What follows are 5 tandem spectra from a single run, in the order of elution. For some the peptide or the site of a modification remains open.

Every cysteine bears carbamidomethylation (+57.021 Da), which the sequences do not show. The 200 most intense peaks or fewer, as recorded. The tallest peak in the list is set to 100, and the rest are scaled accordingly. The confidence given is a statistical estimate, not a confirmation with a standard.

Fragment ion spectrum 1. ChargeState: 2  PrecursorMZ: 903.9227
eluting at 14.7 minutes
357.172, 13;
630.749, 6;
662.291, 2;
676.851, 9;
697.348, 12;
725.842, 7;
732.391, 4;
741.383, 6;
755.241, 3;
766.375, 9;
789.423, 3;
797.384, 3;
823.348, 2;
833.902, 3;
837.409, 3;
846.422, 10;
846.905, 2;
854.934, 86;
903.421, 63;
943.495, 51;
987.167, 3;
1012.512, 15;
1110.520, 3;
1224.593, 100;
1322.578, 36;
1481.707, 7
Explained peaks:
732.391 y6
789.423 y7
943.495 y9
1322.578 y12
725.842 y13^2+
357.172 b3
697.348 b6
1012.512 y10-H3PO4
1224.593 y12-H3PO4
676.851 y13-H3PO4^2+
1481.707 y14-H3PO4
741.383 y14-H3PO4^2+
766.375 b7-H3PO4
854.934 parent-H3PO4^2+
Plausible peptides:
  VQEKPDS(ph)PGGSTQIQR, probability 90%
Modifications: phosphorylation on S7; Formula: C71H120N23O30P; Share of listed intensity explained: 78%; Source protein: Unconventional myosin-IXb (MYO9B, Q13459); Residues: 1284-1299; Order taken from the database: V1-E3, P5-D6, P8-G9, S11-R16

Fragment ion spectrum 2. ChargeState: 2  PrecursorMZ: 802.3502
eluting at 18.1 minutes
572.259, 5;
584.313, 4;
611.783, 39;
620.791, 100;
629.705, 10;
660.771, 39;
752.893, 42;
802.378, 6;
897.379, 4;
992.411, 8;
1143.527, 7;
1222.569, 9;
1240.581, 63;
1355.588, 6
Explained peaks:
584.313 y5
1143.527 y10
572.259 y10^2+
1240.581 y11
620.791 y11^2+
1222.569 y11-H2O
611.783 y11-H2O^2+
Plausible peptides:
  S(ph)PVPPSCQSPSPQR, probability 50%
  SPVPPSCQS(ph)PSPQR, probability 10%

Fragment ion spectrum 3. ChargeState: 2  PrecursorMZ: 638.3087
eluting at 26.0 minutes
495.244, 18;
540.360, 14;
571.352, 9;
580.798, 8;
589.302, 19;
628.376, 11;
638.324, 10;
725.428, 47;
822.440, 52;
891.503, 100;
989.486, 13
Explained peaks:
571.352 y5
628.376 y6
725.428 y7
989.486 y9
495.244 y9^2+
891.503 y9-H3PO4
Plausible peptides:
  NTAPS(ph)PGPSVIR, probability 90%
Modifications: phosphorylation on S5; Formula: C51H87N16O20P; Share of listed intensity explained: 66%; Source protein: Pleckstrin homology domain-containing family G member 2 (PLEKHG2, Q9H7P9); Residues: 465-476; Order taken from the database: N1-A3, P4-S5, P8-R12

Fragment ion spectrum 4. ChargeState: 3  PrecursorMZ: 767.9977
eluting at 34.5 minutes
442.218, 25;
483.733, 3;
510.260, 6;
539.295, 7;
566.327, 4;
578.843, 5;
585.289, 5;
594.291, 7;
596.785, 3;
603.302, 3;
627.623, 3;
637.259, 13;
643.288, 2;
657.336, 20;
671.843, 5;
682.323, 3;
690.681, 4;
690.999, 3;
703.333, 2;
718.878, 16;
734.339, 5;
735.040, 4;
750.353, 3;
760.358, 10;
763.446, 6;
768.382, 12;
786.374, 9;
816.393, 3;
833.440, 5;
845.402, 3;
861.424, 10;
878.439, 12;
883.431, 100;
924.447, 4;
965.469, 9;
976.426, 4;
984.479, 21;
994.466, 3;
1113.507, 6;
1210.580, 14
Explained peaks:
510.260 y4
657.336 y5
786.374 y6
883.431 y7
442.218 y7^2+
984.479 y8
1113.507 y9
1210.580 y10
483.733 y8-H2O^2+
596.785 y10-H2O^2+
Plausible peptides:
  KRPTS(ph)TSSS(ph)PETPEFSTFR, probability 15%
  KRPTSTS(ph)SS(ph)PETPEFSTFR, probability 15%
  KRPTSTSS(ph)S(ph)PETPEFSTFR, probability 15%
  KRPT(ph)STSSS(ph)PETPEFSTFR, probability 10%

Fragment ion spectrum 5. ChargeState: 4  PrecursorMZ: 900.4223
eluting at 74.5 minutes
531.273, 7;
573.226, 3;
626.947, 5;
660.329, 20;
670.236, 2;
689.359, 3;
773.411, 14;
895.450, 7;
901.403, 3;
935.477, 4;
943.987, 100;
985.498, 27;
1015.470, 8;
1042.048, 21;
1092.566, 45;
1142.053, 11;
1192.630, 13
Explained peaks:
660.329 y5
773.411 y6
895.450 y15^2+
943.987 y16^2+
670.236 b5
935.477 y16-NH3^2+
985.498 y17-H3PO4^2+
1042.048 y18-H3PO4^2+
1092.566 y19-H3PO4^2+
1192.630 y21-H3PO4^2+
Plausible peptides:
  YFDDEFTAQSITIT(ph)PPDRYDSLGLLELDQR, probability 90%
Modifications: phosphorylation on T14; Formula: C157H237N38O57P; Share of listed intensity explained: 86%; Source protein: RAC-beta serine/threonine-protein kinase (AKT2, P31751); Residues: 438-467; Order taken from the database: Y1-E5, F6-T14, P16-L24, E26-R30

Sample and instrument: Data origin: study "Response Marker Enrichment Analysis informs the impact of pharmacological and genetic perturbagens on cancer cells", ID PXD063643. Sample organism: Homo sapiens. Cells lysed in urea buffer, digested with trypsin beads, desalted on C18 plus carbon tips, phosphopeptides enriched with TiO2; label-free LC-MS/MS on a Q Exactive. The sample: strain: P31/FUJ; material: acute myeloid leukaemia cell line cells; health: acute myeloid leukaemia; treatment: cytarabine; dose: 2 µM; time: 24 h; extract: phosphopeptide enrichment (TiO2). For digestion, trypsin was used. Source instrument: Q Exactive.